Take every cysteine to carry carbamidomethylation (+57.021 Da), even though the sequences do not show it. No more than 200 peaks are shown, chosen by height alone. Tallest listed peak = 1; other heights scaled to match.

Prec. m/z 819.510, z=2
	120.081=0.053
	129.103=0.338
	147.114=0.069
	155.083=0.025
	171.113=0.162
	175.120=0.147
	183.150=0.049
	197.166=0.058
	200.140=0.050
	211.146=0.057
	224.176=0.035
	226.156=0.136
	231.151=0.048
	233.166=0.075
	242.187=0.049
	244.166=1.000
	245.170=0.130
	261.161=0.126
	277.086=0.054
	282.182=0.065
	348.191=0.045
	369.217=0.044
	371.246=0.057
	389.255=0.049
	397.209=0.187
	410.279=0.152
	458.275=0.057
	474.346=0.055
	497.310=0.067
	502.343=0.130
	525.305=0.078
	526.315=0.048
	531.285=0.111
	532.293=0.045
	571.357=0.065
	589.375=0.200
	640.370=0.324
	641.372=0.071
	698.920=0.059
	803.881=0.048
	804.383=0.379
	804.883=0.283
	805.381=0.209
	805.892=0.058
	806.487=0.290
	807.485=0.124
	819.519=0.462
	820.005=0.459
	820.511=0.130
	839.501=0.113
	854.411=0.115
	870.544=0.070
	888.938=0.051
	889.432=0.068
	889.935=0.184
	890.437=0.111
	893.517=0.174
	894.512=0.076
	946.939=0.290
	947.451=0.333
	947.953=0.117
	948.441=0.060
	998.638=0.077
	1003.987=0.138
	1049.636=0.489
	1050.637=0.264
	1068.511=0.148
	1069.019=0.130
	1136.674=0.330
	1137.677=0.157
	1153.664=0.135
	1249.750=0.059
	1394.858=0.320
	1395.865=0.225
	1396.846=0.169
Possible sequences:
- KLFLSPIAKPLADPK (very strong, 99%)
PTMs: none; Formula: C79H132N18O19; Protein match: H/ACA ribonucleoprotein complex subunit 2 (nola2, Q54H53); Taxon: Dictyostelium discoideum; Measured neutral mass: 1637.005 Da
Peak labels:
244.17,y2
1049.64,y10
129.10,y1-H2O
1136.67,y11
640.37,y6
1394.86,b13
1050.64,y10 iso1
1395.87,b13 iso1
589.38,b5
397.21,internal PLAD
1396.85,y13
1137.68,y11 iso1
410.28,internal PIAK
226.16,y2-H2O
245.17,y2 iso1
502.34,b4
261.16,internal LF
839.50,y8
525.31,y5-H2O
998.64,b9
233.17,internal LF-CO
641.37,y6 iso1
870.54,b8
147.11,y1
282.18,internal PIA
571.36,b5-H2O
1249.75,y12
698.92,y13++
371.25,b3-H2O
211.15,internal PI
474.35,a4
120.08,F immonium
200.14,internal AK
242.19,b2
183.15,internal PI-CO
389.26,b3
348.19,internal FLS
369.22,internal SPIA
224.18,b2-H2O

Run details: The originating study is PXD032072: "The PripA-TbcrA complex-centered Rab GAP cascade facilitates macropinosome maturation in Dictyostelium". Derived from Dictyostelium discoideum. Digestion enzyme: trypsin. Mass spectrometer Q Exactive, fragmentation HCD.